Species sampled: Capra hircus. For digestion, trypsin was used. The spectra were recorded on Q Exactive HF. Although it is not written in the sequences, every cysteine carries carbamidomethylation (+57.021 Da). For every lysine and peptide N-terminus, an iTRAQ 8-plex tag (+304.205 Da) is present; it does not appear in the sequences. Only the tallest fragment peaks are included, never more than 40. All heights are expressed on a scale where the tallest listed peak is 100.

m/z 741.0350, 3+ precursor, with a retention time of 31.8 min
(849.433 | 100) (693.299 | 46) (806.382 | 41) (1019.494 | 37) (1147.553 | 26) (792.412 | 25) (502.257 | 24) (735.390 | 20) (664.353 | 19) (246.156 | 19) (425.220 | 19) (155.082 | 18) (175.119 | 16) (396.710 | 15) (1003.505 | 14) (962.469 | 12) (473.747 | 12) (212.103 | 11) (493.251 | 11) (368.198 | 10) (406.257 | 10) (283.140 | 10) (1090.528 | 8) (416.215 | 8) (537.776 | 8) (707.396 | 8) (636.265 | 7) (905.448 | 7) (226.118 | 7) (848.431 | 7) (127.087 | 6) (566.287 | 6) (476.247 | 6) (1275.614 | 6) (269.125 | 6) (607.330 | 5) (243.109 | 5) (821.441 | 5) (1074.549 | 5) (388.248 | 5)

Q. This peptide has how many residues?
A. 23 residues long.

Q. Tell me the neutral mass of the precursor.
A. In daltons, 2220.083, from (m/z − 1.00728) × 3.

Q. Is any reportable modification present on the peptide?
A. None.

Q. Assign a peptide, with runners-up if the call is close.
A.
1. TSGGGAGGPGAGAGGVLGCTEAR [0.99]

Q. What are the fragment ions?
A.
175.12,y1+
246.16,y2+
476.25,y4+
636.27,y5+
693.30,y6+
806.38,y7+
905.45,y8+
962.47,y9+
1019.49,y10+
1090.53,y11+
1147.55,y12+
1275.61,y14+
406.26,b1+
607.33,b4+
664.35,b5+
735.39,b6+
792.41,b7+
849.43,b8+
1003.51,b10+
1074.55,b11+
707.40,a6+
821.44,a8+
127.09,internal-GP-CO
155.08,internal-GP
212.10,internal-GGP
226.12,internal-PGA
243.11,internal-GGGA
269.13,internal-GGPG
283.14,internal-AGGP

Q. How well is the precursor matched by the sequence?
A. Using the theoretical m/z of 741.0359, one obtains an error of -1.3 ppm.

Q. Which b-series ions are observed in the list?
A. b1, b4, b5, b6, b7, b8, b10 and b11.

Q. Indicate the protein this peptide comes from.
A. Growth arrest specific 1 (GAS1, A0A452DUH3), residues 152 to 174.

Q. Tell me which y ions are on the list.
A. y1, y2, y4, y5, y6, y7, y8, y9, y10, y11, y12 and y14.